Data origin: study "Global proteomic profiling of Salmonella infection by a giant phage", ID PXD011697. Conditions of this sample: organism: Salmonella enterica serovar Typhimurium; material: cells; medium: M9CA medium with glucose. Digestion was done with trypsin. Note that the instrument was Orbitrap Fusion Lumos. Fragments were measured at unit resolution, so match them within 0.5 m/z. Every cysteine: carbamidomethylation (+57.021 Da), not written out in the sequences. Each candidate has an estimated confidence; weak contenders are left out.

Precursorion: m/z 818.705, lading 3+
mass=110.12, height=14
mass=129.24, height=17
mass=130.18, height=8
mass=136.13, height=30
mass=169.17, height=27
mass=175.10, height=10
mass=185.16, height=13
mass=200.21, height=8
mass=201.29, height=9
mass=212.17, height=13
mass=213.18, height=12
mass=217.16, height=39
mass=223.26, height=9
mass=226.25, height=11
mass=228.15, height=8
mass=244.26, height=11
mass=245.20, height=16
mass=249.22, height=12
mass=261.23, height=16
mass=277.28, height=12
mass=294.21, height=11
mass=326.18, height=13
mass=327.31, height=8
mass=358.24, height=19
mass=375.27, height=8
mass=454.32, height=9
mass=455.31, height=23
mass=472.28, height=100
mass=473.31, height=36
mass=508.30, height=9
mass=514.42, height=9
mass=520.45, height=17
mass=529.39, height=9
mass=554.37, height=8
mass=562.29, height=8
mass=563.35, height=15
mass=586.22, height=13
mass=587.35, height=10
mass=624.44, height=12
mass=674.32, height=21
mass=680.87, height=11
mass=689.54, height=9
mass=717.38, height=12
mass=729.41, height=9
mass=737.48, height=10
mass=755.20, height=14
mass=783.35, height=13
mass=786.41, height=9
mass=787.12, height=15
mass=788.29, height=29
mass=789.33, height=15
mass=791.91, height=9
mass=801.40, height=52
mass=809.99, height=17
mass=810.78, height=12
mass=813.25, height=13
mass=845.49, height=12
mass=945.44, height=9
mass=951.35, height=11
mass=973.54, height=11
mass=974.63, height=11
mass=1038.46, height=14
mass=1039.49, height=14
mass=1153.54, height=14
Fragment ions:
261.23 → y2
375.27 → y3
472.28 → y4
587.35 → y5
294.21 → y5^2
674.32 → y6
788.29 → y7
951.35 → y8
1038.46 → y9
1153.54 → y10
245.20 → b2
554.37 → b5
717.38 → b6
845.49 → b7
973.54 → b8
358.24 → y3-NH3
217.16 → a2
945.44 → a8
110.12 → Imm-H
136.13 → Imm-Y
473.31 → y4 M+1
789.33 → y7 M+1
Call: LMATHYQQTNLDSYNSDPNNK
Estimated confidence: 99%
Formula: C103H156N30O38S | Cleavages seen: 14 of 20 | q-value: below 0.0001 | Order taken from the database: L1-M2, A3-H5, T9-L11, N20-K21